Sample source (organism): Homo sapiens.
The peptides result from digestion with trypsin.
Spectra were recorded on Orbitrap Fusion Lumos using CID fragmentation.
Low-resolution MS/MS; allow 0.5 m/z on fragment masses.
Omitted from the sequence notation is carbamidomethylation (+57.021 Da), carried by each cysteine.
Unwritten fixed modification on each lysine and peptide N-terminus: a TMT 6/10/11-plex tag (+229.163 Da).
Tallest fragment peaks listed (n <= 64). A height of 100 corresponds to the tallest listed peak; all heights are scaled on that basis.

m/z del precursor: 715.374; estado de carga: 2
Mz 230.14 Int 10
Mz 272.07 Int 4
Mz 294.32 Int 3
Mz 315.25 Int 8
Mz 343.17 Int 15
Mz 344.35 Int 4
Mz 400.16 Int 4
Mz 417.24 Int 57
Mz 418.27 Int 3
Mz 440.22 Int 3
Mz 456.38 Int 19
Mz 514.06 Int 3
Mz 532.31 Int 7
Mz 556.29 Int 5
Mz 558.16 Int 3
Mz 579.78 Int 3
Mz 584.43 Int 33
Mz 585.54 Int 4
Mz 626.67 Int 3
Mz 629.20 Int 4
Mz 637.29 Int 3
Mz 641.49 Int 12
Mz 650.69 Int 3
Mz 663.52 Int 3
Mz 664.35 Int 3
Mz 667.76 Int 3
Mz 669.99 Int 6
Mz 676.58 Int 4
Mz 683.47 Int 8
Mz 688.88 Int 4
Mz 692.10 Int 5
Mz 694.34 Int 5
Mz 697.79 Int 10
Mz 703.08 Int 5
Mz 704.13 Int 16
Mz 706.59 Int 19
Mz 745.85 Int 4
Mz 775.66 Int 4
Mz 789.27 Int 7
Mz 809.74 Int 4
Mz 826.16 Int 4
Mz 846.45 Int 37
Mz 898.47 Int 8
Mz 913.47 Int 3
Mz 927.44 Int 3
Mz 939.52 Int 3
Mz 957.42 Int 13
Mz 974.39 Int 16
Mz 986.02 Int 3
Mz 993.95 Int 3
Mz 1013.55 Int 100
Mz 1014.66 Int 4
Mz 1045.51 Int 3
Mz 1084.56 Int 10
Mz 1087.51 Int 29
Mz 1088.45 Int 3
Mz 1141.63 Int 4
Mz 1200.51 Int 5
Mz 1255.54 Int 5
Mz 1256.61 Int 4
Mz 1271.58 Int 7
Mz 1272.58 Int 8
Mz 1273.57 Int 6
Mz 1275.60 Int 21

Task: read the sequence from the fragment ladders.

The neutral mass is 1428.733 Da for the 2+ precursor at m/z 715.374.

Starting from water plus a proton (19.018), the y series reads from the C-terminus:
y 417.24: +398.22 = an open gap
y 532.31: +115.07 = D
y 789.27: +256.96 = a gap that could be A + W, or C(+57.02) + P, or E + Q, or R + T
y 846.45: +57.18 = G
y 974.39: +127.94 = Q
y 1087.51: +113.12 = L/I
Delta mass, final y ion to intact peptide (MH+): 342.23 = L/I with the terminal +229.16

With a proton (1.007) as the starting point, the b ladder from the N-terminus reads:
b1 343.17: +342.16 = L/I with the terminal +229.16
b2 456.38: +113.21 = L/I
b3 584.43: +128.05 = Q
b4 641.49: +57.06 = G
b6 898.47: +256.98 = a gap that could be A + W, or C(+57.02) + P, or E + Q, or R + T
b7 1013.55: +115.08 = D
b8 1084.56: +71.01 = A
b9 1141.63: +57.07 = G
b10 1255.54: +113.91 = N
The whole peptide (MH+ - H2O) lies 156.19 above the last b ion, matching R

Together the steps give LLQG{256.98}DAGNR, with each open stretch written as its mass. I and L are not distinguished.

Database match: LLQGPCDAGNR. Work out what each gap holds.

256.98: PC[+57.0215], 257.083 by calculation
Total: 1428.735 Da calculated, 1428.733 Da from the precursor.

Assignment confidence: 99%
Ion assignments: 417.24: y4, 532.31: y5, 789.27: y7, 846.45: y8, 974.39: y9, 1087.51: y10, 343.17: b1, 456.38: b2, 584.43: b3, 641.49: b4, 898.47: b6, 1013.55: b7, 1084.56: b8, 1141.63: b9, 1255.54: b10, 272.07: y2-NH3, 400.16: y4-NH3, 957.42: y9-NH3, 315.25: a1, 706.59: p-H2O++, 418.27: y4 13C, 585.54: b3 13C, 1014.66: b7 13C, 1088.45: y10 13C, 1256.61: b10 13C